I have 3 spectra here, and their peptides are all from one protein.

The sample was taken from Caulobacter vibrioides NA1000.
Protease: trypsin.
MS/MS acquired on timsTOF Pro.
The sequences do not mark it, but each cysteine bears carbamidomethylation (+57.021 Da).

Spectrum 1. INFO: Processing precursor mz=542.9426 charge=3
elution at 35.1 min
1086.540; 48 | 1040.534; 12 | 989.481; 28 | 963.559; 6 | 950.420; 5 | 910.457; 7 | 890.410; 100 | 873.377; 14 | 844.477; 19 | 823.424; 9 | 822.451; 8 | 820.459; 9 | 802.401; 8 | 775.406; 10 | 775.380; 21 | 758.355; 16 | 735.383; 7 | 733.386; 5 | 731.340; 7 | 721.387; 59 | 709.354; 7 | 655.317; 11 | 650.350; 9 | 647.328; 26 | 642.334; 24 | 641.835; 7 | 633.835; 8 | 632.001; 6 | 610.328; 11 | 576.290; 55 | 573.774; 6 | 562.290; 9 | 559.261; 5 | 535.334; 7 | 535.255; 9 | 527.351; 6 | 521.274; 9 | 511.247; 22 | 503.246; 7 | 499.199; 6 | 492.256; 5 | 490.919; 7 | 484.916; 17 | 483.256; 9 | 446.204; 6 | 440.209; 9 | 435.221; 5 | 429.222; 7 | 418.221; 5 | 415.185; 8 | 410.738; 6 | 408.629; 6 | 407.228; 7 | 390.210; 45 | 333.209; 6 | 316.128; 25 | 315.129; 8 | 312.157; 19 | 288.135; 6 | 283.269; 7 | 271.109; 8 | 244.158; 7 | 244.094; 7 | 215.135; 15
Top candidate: SAWEIGYVADKYPK, near certain
Interpreted peaks:
y3-NH3 390.21
y3 407.23
y7++ 410.74
y8-H2O++ 483.26
y8++ 492.26
y4 535.33
y11++ 641.84
y5 650.35
y6 721.39
y7 820.46
y9 1040.53

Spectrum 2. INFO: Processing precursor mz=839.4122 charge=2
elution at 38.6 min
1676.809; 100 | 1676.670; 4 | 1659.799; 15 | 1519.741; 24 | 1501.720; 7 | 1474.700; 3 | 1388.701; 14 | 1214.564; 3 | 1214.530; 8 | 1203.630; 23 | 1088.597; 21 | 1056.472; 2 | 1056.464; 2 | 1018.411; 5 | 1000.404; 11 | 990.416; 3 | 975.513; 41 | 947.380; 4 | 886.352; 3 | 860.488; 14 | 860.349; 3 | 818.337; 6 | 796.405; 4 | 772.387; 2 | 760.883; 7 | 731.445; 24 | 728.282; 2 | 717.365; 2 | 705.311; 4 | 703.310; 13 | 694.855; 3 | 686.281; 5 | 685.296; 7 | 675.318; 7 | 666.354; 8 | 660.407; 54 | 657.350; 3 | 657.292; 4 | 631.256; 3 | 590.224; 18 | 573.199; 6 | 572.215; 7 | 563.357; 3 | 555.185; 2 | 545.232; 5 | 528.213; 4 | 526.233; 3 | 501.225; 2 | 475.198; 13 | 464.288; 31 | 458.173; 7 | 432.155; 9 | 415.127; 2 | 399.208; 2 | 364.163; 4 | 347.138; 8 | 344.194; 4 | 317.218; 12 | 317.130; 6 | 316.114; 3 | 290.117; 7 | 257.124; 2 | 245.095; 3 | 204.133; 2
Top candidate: SAMGQDIDEAPVFLGK, near certain
Interpreted peaks:
y2 204.13
b3 290.12
internal DEA 316.11
internal MGQ 317.13
y3 317.22
b4 347.14
internal MGQD 432.16
b5-NH3 458.17
y4 464.29
b5 475.20
y5 563.36
b6-H2O 572.22
b6-NH3 573.20
b6 590.22
y12-H2O++ 657.35
y6 660.41
y12++ 666.35
a7 675.32
b7-H2O 685.30
b7-NH3 686.28
y13++ 694.86
b7 703.31
y7 731.45
b8 818.34
y8 860.49
b9 947.38
y9 975.51
a10 990.42
b10-H2O 1000.40
b10 1018.41
y10 1088.60
y11 1203.63
b12 1214.53
y13 1388.70
b14 1474.70
y14-H2O 1501.72
y14 1519.74

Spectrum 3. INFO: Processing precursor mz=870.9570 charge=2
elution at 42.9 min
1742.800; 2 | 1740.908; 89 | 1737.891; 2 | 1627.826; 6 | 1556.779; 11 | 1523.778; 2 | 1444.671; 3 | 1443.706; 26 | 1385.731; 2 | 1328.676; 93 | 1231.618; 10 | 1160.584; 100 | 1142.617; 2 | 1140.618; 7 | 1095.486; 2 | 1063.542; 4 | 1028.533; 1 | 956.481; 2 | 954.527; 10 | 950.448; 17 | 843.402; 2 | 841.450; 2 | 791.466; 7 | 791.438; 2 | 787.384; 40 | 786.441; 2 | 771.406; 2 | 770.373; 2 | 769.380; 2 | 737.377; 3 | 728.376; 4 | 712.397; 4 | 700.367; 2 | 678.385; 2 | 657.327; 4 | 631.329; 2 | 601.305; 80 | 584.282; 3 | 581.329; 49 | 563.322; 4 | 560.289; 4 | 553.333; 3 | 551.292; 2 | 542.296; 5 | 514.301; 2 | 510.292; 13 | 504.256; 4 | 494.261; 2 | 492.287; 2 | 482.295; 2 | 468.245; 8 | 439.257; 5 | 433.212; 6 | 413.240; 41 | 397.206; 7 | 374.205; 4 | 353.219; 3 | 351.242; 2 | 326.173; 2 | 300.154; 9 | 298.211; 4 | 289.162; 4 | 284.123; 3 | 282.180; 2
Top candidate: LALDPAPLYWPAGSGGR, near certain
Interpreted peaks:
internal APL 282.18
internal DPA 284.12
y3 289.16
b3 298.21
internal ALD 300.15
internal LDP 326.17
internal PLY 374.21
internal ALDP 397.21
b4 413.24
y5 433.21
a5 482.30
b5-H2O 492.29
y6 504.26
b5 510.29
internal PAPLY 542.30
a6 553.33
internal PLYW 560.29
b6-H2O 563.32
b6 581.33
y7-NH3 584.28
y7 601.31
b7 678.39
internal PAPLYW 728.38
y8-H2O 769.38
y8 787.38
b8 791.47
y9 950.45
b9 954.53
y10 1063.54
b10 1140.62
y11 1160.58
y12 1231.62
y13 1328.68
y14 1443.71
y15 1556.78
y16 1627.83
prec 1740.91

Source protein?
Peptide chain release factor 3 (prfC, A0A0H3C769).

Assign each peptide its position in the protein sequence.
LALDPAPLYWPAGSGGR (161-177), SAMGQDIDEAPVFLGK (495-510), SAWEIGYVADKYPK (511-524).

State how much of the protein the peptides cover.
47/534 residues (9%).